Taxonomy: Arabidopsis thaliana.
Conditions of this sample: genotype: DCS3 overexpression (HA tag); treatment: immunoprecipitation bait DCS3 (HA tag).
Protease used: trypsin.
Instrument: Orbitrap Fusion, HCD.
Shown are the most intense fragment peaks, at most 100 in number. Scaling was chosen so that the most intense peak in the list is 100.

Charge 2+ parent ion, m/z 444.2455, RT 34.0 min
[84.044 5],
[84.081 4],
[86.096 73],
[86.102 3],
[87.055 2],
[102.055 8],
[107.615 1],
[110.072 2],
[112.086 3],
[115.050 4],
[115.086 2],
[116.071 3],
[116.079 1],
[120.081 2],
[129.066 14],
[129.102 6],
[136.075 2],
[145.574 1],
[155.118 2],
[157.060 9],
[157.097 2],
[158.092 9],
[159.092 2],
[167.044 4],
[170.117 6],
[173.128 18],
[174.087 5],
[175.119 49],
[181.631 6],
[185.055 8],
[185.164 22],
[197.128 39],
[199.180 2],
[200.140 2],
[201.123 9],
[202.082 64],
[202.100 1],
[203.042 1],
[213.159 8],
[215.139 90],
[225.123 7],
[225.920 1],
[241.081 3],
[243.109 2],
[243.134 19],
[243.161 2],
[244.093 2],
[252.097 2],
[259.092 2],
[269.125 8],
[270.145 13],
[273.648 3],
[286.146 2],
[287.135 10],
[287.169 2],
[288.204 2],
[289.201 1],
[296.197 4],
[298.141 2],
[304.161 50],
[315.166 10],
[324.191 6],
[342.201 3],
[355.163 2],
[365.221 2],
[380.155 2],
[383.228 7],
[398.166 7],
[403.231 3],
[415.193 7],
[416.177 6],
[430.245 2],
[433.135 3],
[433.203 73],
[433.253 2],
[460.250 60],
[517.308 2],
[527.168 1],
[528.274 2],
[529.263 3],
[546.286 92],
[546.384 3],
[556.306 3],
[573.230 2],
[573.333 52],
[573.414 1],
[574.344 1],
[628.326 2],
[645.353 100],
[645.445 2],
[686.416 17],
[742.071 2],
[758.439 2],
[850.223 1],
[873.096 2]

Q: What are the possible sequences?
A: EIVIEER
ID confidence: 0.99
Runners-up: none in contention

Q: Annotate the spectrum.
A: {"175.119": "y1", "304.161": "y2", "433.203": "y3", "546.286": "y4", "273.648": "y4 2+", "645.353": "y5", "758.439": "y6", "243.134": "b2", "342.201": "b3", "158.092": "y1-NH3", "287.135": "y2-NH3", "415.193": "y3-H2O", "416.177": "y3-NH3", "528.274": "y4-H2O", "529.263": "y4-NH3", "628.326": "y5-NH3", "225.123": "b2-H2O", "324.191": "b3-H2O", "102.055": "a1", "215.139": "a2", "185.164": "internal IV-CO", "213.159": "internal IV", "241.081": "internal EE-H2O", "259.092": "internal EE", "84.044": "imm. E-H2O", "86.096": "imm. L/I", "112.086": "imm. R-NH3"}

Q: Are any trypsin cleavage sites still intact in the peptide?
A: None were missed.